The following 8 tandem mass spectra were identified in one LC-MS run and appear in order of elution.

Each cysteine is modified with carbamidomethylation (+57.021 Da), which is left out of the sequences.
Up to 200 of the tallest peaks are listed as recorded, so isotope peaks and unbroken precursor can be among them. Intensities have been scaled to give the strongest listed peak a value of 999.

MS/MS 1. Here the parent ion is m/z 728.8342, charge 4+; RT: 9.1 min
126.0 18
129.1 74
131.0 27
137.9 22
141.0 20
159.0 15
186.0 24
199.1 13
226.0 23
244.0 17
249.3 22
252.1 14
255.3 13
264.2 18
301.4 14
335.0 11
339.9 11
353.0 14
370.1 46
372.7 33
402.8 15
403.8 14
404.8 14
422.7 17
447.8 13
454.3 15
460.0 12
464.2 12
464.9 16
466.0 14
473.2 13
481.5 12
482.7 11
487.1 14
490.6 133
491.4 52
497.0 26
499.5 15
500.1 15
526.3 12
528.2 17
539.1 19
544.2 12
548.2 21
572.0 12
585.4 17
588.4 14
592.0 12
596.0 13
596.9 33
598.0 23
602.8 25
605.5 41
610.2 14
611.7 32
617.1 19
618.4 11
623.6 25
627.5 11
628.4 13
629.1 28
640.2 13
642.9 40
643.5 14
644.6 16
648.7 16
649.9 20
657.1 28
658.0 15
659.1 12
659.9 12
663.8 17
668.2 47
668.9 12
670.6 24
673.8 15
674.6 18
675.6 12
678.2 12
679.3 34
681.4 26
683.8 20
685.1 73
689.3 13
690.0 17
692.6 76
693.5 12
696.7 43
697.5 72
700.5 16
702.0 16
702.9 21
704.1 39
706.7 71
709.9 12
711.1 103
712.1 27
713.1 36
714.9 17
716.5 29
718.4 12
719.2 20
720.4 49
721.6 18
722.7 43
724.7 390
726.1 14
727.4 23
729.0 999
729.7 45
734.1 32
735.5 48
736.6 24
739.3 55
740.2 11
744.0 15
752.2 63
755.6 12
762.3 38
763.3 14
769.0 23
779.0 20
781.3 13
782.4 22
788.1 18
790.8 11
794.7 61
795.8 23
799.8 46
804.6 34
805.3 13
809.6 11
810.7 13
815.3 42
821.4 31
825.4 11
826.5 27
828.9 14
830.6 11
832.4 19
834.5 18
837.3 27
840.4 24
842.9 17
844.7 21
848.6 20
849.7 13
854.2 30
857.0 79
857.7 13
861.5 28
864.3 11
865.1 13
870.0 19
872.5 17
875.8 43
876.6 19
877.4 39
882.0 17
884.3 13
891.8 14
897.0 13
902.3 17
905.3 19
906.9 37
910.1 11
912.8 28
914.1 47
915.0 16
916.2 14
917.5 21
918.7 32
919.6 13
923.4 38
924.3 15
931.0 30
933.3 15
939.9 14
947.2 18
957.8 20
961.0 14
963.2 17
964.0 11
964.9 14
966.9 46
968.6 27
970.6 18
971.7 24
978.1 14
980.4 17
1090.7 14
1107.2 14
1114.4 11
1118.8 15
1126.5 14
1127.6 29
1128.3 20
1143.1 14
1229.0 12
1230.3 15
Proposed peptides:
1) ASEDKKPSENNDEEDEDGPSPNKRPK [0.99]
Calculated mass: 2911.3068 Da
Explained intensity: 16%
Cleavages seen: 7 of 25
Peaks accounted for:
923.4,y8
490.6,y13^3
799.8,y14^2
857.0,y15^2
914.1,y16^2
722.7,b13^2
966.9,b17^2
696.7,b19^3
129.1,y1-H2O
724.7,prec-H2O^4
924.3,y8 isotope

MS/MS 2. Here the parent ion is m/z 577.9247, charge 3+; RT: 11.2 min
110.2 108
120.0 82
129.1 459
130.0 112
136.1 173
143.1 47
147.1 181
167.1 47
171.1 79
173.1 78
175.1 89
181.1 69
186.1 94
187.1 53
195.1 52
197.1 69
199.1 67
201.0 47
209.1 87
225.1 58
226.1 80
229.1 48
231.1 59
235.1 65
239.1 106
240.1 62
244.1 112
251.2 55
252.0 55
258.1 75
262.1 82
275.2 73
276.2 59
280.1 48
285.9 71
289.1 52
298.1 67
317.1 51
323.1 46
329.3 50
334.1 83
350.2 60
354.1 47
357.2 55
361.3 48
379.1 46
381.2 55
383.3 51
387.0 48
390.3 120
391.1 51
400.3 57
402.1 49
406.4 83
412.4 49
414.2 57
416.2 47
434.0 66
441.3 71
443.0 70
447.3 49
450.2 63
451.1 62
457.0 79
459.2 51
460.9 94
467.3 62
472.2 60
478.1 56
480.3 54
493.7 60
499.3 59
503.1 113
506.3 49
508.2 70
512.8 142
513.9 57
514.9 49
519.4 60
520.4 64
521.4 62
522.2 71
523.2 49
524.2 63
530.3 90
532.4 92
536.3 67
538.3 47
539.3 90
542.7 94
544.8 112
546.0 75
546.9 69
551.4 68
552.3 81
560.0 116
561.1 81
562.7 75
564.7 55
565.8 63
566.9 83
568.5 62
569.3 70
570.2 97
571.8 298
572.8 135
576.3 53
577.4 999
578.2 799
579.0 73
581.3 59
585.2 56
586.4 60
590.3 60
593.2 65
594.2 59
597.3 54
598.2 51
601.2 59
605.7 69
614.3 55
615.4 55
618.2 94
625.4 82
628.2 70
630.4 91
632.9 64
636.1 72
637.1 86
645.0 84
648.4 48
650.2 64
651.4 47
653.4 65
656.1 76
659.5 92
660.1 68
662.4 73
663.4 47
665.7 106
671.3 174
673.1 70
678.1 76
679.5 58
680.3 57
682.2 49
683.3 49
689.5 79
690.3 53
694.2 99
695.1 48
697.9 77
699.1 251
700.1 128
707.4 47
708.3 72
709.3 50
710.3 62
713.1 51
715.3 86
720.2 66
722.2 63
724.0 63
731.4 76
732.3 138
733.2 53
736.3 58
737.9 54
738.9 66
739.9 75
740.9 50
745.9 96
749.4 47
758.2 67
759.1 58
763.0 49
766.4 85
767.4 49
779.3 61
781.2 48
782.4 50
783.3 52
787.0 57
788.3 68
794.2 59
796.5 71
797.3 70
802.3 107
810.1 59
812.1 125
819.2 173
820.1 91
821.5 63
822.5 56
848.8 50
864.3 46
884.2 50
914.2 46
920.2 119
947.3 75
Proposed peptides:
1) THNCGELTSNDINEK [0.99]
Calculated mass: 1730.7530 Da
Explained intensity: 15%
Cleavages seen: 8 of 14
From protein: Aspartyl-tRNA synthetase, mitochondrial, isoform D (AspRS-m, M9PDL2)
Location: 463-477
Peaks accounted for:
147.1,y1
503.1,y4
618.2,y5
732.3,y6
819.2,y7
920.2,y8
512.8,b4
699.1,b6
812.1,b7
129.1,y1-H2O
571.8,prec-H2O^3
513.9,b4 isotope
700.1,b6 isotope
733.2,y6 isotope
820.1,y7 isotope

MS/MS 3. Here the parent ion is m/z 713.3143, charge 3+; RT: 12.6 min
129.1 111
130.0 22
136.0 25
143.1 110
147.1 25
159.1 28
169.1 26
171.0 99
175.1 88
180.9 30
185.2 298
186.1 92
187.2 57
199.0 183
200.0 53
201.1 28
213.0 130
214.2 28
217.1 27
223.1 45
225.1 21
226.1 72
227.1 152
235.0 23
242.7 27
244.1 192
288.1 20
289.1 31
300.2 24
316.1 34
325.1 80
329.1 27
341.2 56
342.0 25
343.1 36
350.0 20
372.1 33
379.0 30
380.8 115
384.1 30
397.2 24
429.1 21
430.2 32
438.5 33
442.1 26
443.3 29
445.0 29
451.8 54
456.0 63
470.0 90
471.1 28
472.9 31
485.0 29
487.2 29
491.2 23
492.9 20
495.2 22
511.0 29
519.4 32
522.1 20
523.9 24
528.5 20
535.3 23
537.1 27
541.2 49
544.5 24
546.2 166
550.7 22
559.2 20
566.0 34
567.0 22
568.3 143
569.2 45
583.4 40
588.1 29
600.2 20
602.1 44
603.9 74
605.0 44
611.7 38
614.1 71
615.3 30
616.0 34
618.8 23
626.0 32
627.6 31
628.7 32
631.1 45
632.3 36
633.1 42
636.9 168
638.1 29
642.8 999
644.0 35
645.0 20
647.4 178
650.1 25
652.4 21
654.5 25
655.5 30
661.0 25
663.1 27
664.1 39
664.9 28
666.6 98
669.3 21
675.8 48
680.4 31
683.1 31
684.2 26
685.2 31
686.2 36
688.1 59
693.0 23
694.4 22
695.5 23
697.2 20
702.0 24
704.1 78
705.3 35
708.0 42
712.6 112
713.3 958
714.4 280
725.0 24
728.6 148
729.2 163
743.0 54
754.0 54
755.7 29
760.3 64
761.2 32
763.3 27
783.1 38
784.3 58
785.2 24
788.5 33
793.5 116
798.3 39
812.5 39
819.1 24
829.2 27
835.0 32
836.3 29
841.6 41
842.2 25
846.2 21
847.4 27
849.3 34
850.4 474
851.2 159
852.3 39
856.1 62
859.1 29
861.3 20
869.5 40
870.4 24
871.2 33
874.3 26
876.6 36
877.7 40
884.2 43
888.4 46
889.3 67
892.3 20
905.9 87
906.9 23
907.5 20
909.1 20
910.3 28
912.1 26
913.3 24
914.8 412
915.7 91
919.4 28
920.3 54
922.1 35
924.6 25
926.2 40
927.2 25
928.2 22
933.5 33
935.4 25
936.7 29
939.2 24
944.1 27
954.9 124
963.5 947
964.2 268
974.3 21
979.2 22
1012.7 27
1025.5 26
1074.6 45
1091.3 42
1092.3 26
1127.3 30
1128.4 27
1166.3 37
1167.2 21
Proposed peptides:
1) IVPENEYSDSEDEGEGGRR [0.99]
Calculated mass: 2136.9196 Da
Explained intensity: 31%
Cleavages seen: 9 of 18
Peaks accounted for:
175.1,y1
380.8,y7^2
546.2,y10^2
647.4,y12^2
729.2,y13^2
793.5,y14^2
850.4,y15^2
914.8,y16^2
963.5,y17^2
642.8,y17^3
213.0,b2
905.9,y16-H2O^2
185.2,a2

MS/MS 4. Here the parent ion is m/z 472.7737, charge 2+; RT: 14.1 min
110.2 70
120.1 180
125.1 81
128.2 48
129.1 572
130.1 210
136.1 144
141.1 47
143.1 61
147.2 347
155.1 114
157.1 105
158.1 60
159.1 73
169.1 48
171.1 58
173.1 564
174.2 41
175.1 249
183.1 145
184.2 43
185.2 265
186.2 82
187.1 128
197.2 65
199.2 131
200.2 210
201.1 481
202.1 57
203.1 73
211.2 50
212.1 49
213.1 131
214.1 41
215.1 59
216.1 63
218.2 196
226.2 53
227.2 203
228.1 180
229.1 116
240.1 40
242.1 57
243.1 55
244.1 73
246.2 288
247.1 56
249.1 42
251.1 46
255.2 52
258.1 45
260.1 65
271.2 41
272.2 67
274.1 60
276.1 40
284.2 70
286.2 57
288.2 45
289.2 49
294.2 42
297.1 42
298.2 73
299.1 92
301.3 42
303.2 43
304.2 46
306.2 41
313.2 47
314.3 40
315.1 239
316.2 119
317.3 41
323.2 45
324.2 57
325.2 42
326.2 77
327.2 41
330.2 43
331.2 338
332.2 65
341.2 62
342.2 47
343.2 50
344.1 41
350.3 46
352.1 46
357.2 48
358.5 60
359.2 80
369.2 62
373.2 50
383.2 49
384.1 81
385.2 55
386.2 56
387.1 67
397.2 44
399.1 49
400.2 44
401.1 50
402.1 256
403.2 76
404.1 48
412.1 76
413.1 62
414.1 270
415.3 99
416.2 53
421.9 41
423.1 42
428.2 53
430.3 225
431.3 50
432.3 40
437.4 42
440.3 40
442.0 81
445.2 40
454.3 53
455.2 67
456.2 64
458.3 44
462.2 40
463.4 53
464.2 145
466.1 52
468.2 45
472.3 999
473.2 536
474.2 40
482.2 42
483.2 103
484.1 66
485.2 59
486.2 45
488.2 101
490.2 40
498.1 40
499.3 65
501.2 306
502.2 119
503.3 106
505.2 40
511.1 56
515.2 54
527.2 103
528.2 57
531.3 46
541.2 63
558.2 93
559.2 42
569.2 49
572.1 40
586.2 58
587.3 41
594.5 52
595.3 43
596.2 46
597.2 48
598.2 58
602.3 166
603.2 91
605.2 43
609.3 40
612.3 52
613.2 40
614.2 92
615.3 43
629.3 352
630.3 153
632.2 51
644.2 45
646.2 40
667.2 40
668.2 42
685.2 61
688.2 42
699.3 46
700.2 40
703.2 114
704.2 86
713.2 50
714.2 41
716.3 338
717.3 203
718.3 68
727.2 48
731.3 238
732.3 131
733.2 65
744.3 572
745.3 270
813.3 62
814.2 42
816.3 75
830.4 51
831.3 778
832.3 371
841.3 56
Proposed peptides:
1) LSDAQVLAK [0.99]
Calculated mass: 943.5338 Da
Explained intensity: 31%
Cleavages seen: 8 of 8
From protein: Replication factor C subunit 2 (RfC4, P53034)
Location: 173-181
Peaks accounted for:
147.2,y1
218.2,y2
331.2,y3
430.3,y4
558.2,y5
629.3,y6
315.1,y6^2
744.3,y7
831.3,y8
201.1,b2
387.1,b4
515.2,b5
614.2,b6
129.1,y1-H2O
200.2,y2-H2O
183.1,b2-H2O
298.2,b3-H2O
369.2,b4-H2O
173.1,a2
431.3,y4 isotope
559.2,y5 isotope
615.3,b6 isotope
630.3,y6 isotope
745.3,y7 isotope
832.3,y8 isotope

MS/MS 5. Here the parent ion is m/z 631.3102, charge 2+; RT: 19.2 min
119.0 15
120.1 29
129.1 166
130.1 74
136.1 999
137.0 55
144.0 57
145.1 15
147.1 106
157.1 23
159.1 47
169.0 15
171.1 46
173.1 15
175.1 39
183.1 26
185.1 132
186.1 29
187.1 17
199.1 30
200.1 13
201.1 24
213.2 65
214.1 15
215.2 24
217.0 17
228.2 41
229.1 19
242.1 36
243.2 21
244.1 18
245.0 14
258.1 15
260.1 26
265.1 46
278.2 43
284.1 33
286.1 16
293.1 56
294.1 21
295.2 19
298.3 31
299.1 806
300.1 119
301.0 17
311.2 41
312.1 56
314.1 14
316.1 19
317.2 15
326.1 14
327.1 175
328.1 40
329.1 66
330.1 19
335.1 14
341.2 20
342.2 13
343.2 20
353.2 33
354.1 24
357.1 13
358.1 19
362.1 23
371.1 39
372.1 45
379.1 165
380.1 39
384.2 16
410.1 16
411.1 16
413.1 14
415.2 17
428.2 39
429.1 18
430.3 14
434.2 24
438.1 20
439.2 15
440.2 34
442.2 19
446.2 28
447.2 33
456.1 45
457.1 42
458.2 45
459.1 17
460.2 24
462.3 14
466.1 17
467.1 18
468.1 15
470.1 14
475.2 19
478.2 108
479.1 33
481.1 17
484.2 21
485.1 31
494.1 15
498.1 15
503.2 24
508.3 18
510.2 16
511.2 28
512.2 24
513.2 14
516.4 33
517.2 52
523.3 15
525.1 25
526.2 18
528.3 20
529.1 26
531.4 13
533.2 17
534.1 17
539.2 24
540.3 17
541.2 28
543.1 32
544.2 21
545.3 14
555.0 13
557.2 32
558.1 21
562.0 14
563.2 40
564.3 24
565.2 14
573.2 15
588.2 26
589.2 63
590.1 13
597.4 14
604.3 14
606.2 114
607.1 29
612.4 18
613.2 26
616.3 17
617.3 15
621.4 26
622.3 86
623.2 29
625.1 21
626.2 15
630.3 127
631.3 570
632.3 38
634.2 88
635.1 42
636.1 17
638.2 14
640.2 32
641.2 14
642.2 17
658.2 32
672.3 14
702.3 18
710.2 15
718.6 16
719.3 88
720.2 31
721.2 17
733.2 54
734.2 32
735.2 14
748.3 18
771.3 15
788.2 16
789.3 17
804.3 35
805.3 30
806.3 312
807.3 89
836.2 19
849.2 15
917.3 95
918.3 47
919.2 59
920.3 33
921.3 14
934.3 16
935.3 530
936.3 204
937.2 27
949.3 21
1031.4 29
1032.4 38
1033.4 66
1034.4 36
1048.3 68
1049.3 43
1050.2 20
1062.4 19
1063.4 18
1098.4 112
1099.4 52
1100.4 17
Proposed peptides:
1) YYESIQVTMK [0.99]
Calculated mass: 1260.6060 Da
Explained intensity: 36%
Cleavages seen: 7 of 9
From protein: Ctr9, isoform A (Ctr9, Q7K0X3)
Location: 491-500
Peaks accounted for:
147.1,y1
379.1,y3
478.2,y4
606.2,y5
719.3,y6
806.3,y7
935.3,y8
327.1,b2
456.1,b3
543.1,b4
129.1,y1-H2O
588.2,y5-H2O
589.2,y5-NH3
917.3,y8-H2O
438.1,b3-H2O
525.1,b4-H2O
299.1,a2
1098.4,y9 or b9-NH3
622.3,prec-H2O^2
380.1,y3 isotope
479.1,y4 isotope
590.1,y5-NH3 isotope
607.1,y5 isotope
720.2,y6 isotope
807.3,y7 isotope
936.3,y8 isotope

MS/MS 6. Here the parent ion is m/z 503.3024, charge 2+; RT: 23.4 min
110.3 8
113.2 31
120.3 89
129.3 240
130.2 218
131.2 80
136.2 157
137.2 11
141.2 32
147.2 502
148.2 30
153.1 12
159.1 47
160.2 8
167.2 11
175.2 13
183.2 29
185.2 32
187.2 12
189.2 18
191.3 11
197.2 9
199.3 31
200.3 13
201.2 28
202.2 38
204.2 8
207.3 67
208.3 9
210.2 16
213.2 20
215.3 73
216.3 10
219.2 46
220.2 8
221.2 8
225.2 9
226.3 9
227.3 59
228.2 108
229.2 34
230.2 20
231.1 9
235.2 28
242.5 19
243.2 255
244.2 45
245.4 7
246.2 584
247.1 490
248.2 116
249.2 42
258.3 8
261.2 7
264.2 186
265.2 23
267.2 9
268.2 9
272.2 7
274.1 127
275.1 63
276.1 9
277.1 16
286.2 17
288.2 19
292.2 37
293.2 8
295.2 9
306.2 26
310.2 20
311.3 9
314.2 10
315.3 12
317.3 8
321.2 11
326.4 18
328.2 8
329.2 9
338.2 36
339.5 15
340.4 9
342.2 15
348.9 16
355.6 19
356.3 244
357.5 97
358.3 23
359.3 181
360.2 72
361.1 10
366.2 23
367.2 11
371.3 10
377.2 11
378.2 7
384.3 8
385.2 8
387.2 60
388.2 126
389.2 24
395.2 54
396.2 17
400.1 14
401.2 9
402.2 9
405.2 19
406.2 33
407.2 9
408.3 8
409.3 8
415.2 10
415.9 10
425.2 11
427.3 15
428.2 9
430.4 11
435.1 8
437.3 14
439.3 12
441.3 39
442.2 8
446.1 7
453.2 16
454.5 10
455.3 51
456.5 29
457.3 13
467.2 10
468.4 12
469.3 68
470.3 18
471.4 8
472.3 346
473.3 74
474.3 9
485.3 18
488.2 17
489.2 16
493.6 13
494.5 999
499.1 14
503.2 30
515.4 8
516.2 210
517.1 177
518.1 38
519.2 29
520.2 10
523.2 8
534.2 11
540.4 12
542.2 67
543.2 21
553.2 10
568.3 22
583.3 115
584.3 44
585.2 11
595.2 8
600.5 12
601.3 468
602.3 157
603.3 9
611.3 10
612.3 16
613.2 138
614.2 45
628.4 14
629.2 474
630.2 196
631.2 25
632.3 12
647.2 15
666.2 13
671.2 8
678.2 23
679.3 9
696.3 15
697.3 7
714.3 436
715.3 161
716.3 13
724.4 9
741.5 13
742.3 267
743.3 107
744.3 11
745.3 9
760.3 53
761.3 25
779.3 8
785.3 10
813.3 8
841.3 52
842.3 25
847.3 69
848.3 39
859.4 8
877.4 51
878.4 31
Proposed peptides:
1) QYLELIVK [0.99]
Calculated mass: 1004.5906 Da
Explained intensity: 54%
Cleavages seen: 6 of 7
From protein: Histone deacetylase (HDAC3, Q9VNC2)
Location: 358-365
Peaks accounted for:
147.2,y1
246.2,y2
359.3,y3
472.3,y4
601.3,y5
714.3,y6
292.2,b2
228.2,y2-H2O
455.3,y4-NH3
583.3,y5-H2O
274.1,b2-H2O
387.2,b3-H2O
388.2,b3-NH3
516.2,b4-H2O
629.2,b5-H2O
742.3,b6-H2O
264.2,a2
494.5,prec-H2O^2
136.2,immonium Y
389.2,b3-NH3 isotope
473.3,y4 isotope
602.3,y5 isotope
630.2,b5-H2O isotope
715.3,y6 isotope
743.3,b6-H2O isotope

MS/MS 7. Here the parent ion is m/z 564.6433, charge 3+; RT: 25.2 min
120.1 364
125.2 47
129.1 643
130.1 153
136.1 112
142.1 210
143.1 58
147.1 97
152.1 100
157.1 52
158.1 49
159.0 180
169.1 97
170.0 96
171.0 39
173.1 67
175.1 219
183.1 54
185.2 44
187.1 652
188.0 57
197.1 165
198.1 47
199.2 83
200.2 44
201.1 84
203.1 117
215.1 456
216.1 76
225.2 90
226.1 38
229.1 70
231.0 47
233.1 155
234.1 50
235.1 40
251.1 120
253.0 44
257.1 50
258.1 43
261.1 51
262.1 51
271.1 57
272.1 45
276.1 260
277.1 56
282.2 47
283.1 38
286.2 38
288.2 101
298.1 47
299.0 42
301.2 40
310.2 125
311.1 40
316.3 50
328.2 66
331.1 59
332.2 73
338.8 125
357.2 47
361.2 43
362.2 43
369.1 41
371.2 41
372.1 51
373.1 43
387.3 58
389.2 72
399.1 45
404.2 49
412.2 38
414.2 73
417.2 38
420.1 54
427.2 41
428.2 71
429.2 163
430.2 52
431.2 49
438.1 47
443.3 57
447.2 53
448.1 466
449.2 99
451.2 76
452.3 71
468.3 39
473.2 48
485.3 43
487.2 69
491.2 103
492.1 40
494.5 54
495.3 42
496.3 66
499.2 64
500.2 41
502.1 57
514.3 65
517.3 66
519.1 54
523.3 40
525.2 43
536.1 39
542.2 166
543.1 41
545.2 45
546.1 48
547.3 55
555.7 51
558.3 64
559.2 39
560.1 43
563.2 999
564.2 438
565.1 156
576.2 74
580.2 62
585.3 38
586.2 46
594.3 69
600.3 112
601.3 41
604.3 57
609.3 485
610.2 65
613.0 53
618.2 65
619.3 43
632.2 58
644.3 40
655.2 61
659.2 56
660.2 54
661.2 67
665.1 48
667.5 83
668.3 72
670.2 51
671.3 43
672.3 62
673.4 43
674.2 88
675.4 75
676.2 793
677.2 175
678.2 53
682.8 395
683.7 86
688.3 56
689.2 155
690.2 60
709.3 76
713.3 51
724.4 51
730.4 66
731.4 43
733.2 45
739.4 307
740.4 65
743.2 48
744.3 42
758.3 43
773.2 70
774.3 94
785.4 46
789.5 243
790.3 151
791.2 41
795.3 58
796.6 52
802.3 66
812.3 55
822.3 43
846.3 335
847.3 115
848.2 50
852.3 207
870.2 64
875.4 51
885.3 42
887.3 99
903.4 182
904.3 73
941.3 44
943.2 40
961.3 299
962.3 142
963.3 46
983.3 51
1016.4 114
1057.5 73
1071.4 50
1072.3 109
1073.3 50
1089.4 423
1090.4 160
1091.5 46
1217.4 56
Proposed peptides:
1) LTIFKQDGLIDCIR [0.99]
Calculated mass: 1690.9076 Da
Explained intensity: 35%
Cleavages seen: 10 of 13
From protein: Integrator complex subunit 3 (IntS3, Q7PLS8)
Location: 800-813
Peaks accounted for:
175.1,y1
288.2,y2
448.1,y3
676.2,y5
338.8,y5^2
961.3,y8
1089.4,y9
1217.4,y10
609.3,y10^2
682.8,y11^2
739.4,y12^2
215.1,b2
328.2,b3
903.4,b8
1016.4,b9
197.1,b2-H2O
310.2,b3-H2O
187.1,a2
789.5,y6 or y13^2
846.3,y7 or b7
120.1,immonium F
449.2,y3 isotope
677.2,y5 isotope
904.3,b8 isotope
962.3,y8 isotope
1090.4,y9 isotope

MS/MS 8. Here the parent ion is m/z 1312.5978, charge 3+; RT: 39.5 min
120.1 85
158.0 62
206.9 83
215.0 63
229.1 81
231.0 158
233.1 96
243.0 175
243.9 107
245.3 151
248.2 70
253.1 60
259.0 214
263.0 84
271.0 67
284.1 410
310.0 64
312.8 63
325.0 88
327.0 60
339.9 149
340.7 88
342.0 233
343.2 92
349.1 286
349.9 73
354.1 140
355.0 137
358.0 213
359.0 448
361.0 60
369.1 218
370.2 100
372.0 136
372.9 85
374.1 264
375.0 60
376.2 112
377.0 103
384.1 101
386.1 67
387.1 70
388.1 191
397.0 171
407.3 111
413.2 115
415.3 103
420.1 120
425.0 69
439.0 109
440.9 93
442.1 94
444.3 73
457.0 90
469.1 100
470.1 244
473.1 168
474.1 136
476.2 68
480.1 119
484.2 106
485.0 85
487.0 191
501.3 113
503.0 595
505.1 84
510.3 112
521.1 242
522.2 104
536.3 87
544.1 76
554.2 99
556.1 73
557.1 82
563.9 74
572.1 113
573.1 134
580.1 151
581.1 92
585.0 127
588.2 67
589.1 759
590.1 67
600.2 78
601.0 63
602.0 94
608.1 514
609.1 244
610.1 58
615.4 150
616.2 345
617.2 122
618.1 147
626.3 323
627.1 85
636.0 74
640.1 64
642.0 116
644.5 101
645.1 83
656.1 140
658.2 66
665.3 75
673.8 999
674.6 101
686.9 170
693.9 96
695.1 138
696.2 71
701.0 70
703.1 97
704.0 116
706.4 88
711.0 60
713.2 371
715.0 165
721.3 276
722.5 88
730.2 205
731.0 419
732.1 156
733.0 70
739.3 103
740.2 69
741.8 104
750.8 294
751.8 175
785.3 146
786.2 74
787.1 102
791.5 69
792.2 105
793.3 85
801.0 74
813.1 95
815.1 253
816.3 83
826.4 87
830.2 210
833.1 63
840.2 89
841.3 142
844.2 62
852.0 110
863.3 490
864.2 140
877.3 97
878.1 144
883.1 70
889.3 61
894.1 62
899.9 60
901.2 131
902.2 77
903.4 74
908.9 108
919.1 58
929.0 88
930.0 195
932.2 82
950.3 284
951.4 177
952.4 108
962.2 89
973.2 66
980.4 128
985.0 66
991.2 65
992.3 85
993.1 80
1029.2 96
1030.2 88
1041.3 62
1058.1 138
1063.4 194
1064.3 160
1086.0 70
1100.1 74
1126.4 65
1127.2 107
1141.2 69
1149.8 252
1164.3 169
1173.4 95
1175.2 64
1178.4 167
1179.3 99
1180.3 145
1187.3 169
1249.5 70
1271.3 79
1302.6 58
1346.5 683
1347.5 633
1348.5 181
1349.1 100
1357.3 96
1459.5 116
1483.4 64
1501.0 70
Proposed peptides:
1) MVQDDPEDQENQAVDEEELDFLPADLSAAISTATTK [0.99]
Calculated mass: 3934.7790 Da
Explained intensity: 29%
Cleavages seen: 16 of 35
Peaks accounted for:
349.1,y3
420.1,y4
521.1,y5
608.1,y6
721.3,y7
792.2,y8
863.3,y9
950.3,y10
1063.4,y11
1178.4,y12
1249.5,y13
1346.5,y14
673.8,y14^2
231.0,b2
359.0,b3
589.1,b5
1187.3,b10
342.0,b3-NH3
572.1,b5-NH3
1041.3,b9-NH3
1483.4,b13-NH3
120.1,immonium F
522.2,y5 isotope
609.1,y6 isotope
864.2,y9 isotope
951.4,y10 isotope
1064.3,y11 isotope
1179.3,y12 isotope
1347.5,y14 isotope

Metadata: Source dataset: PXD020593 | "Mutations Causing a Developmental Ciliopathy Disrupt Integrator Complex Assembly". Organisms in this study: Drosophila melanogaster and Homo sapiens. Recorded for this sample: strain: S2. Protein cleavage by trypsin. Instrument for these spectra: Orbitrap Fusion. The fragment scans are low resolution (about ±0.5 m/z).